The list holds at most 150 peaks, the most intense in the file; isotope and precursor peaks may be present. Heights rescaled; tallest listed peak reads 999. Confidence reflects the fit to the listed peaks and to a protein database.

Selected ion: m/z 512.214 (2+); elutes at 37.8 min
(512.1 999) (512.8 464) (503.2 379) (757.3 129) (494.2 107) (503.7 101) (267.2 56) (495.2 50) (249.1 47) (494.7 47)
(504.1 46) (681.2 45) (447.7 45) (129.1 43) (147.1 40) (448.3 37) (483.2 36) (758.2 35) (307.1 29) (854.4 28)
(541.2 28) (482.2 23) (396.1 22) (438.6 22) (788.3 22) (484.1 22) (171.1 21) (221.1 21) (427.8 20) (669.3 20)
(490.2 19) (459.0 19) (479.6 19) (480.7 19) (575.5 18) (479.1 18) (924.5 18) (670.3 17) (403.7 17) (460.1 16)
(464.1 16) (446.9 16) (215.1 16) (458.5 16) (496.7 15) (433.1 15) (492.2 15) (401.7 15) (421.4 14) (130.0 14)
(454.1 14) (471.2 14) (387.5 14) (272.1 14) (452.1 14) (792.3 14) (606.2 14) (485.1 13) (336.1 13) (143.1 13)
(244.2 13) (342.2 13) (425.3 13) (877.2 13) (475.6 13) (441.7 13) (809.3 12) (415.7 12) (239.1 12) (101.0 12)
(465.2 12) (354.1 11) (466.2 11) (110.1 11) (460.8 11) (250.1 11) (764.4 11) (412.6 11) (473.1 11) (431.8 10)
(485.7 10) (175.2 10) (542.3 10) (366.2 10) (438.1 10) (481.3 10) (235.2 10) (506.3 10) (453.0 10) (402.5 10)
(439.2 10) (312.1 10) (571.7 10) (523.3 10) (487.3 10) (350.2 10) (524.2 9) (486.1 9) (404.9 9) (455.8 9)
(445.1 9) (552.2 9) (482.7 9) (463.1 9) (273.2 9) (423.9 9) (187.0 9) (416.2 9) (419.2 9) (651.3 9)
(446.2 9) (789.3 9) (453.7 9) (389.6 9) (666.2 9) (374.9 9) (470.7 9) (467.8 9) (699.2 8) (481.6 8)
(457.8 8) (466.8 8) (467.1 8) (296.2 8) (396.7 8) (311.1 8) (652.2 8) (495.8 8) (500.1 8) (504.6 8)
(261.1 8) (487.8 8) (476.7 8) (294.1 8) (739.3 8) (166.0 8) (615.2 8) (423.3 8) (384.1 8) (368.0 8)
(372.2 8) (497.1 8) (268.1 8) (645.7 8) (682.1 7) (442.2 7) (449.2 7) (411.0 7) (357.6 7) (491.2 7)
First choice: EHSESFC[Carbamidomethyl]K, 99%
Chemical formula: C42H62N12O16S
Theoretical neutral mass: 1022.4127 Da
Intensity explained: 21%
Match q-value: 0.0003
Source protein: Serine/threonine-protein kinase MRCK beta (Cdc42bpb, Q7TT50)
Location: 648-655
Stretches of unproven order: S5-F6
Assigned peaks: 110.1 -> imm(H), 129.1 -> y1-H2O, 147.1 -> y1, 239.1 -> a2, 249.1 -> b2-H2O, 267.2 -> b2, 307.1 -> y2, 354.1 -> b3, 447.7 -> y7++, 483.2 -> b4, 503.2 -> prec-H2O++, 523.3 -> y4-H2O, 739.3 -> y6-H2O, 757.3 -> y6, 758.2 -> y6 isotope

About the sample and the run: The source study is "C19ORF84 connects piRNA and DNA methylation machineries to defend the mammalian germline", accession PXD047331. Sample from Mus musculus. HA immunoprecipitation, on-bead/in-solution tryptic digestion, StageTip cleanup; 50 cm EASY-Spray C18, 190 min gradient on Ultimate 3000 coupled to Orbitrap Fusion Lumos, HCD with ion trap MS2. The digest was prepared with trypsin. Run on Orbitrap Fusion Lumos, fragmented with HCD. Fragment m/z values are accurate only to about 0.5.